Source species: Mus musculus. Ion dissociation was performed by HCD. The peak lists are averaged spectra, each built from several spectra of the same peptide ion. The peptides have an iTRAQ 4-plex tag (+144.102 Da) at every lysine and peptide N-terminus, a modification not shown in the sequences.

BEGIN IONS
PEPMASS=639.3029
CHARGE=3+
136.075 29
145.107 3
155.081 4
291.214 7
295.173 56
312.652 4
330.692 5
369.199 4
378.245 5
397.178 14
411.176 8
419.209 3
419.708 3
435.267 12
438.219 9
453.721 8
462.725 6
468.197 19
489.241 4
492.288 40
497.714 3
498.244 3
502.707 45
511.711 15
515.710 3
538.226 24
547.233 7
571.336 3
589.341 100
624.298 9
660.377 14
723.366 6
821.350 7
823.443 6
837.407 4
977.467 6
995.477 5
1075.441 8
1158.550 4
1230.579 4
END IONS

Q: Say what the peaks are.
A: 291.214 (y1 +K), 378.245 (y2 +S), 435.267 (y3 +G), 492.288 (y4 +G), 589.341 (y5 +P), 295.173 (y5++), 660.377 (y6 +A), 330.692 (y6++), 823.443 (y7 +Y), 369.199 (b2 +SH), 821.350 (b5 +S[Phospho]WV), 411.176 (b5++), 468.197 (b6++ +N), 511.711 (b7++ +S), 547.233 (b8++ +A), 438.219 (b3-H3PO4), 624.298 (b4-H3PO4), 312.652 (b4-H3PO4++), 723.366 (b5-H3PO4), 837.407 (b6-H3PO4), 419.209 (b6-H3PO4++), 462.725 (b7-H3PO4++), 502.707 (b7-H2O++), 995.477 (b8-H3PO4), 1075.441 (b8-H2O), 498.244 (b8-H3PO4++), 538.226 (b8-H2O++), 1158.550 (b9-H3PO4), 155.081 (int PG), 136.075 (immonium Y), 145.107 (intact tag), 419.708 (b6-H3PO4++ isotope)

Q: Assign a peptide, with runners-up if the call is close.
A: SHS[Phospho]WVNSAYAPGGSK
P(correct): 0.98